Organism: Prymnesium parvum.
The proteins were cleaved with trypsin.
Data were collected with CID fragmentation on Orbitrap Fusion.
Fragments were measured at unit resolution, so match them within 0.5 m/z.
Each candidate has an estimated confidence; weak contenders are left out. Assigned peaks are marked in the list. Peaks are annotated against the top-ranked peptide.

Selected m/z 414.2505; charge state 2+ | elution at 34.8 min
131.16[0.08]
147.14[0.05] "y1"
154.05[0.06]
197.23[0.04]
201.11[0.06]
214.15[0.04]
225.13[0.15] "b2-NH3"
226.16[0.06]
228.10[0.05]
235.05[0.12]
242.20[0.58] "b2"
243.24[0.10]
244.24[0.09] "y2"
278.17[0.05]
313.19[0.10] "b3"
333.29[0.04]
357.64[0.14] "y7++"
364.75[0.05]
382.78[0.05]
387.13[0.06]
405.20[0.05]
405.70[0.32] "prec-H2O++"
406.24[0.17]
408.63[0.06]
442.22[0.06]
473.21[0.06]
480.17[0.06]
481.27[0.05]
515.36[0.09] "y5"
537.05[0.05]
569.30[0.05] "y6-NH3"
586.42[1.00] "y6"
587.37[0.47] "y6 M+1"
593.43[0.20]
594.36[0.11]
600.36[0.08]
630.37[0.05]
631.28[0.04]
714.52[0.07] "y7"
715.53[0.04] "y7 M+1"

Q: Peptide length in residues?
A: Residue count: 8.

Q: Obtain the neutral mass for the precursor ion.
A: Multiplying (m/z − 1.00728) by 2 gives a neutral mass of 826.486 Da.

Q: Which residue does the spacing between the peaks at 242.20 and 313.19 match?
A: For a gap of 70.99, the match is alanine (A), with residue mass 71.04.

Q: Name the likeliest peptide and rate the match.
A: IQAASLPK [0.99]

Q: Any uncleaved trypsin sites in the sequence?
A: Missed cleavages: none.

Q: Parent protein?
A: RNA helicase (AB1Y20_022348, A0AB34JFY1), residues 95 to 102.

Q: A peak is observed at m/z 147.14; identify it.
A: m/z 147.14: y1, the last residue (K), charge 1+.